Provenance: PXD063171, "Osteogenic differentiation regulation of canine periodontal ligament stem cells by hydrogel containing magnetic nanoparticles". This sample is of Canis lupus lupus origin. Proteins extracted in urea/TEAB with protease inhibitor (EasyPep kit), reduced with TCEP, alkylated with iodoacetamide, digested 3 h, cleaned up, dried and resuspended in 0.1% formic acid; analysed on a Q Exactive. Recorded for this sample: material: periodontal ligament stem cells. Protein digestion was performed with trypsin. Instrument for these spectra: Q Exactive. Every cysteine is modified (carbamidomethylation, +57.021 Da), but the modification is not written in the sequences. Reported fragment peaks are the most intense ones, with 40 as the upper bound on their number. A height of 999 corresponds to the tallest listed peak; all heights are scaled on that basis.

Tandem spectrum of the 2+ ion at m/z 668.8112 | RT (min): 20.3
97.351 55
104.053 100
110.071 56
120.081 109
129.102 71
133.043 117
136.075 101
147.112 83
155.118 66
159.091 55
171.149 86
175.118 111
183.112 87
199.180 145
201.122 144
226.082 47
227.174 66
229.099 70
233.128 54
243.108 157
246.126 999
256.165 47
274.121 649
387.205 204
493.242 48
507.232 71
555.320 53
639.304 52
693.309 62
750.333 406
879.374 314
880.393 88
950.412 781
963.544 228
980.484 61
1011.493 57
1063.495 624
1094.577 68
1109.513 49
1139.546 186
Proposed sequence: CLIAEGWCATR
Posterior probability: 0.99
Not ruled out: nothing close
Formula: C56H89N17O17S2
Precursor mass error: +1.1 ppm
Explained intensity: 67%
Cleavages seen: 7 of 10
Observed mass: 1335.608 Da
Order taken from the database: C1-L2, C8-T10
Fragment assignments: 133.043 [a1+] | 159.091 [Imm-W] | 175.118 [y1+] | 199.180 [internal-LI-CO] | 227.174 [internal-LI] | 246.126 [a2+] | 274.121 [b2+] | 387.205 [b3+] | 507.232 [y4+] | 693.309 [y5+] | 750.333 [y6+] | 879.374 [y7+] | 950.412 [y8+] | 1063.495 [y9+]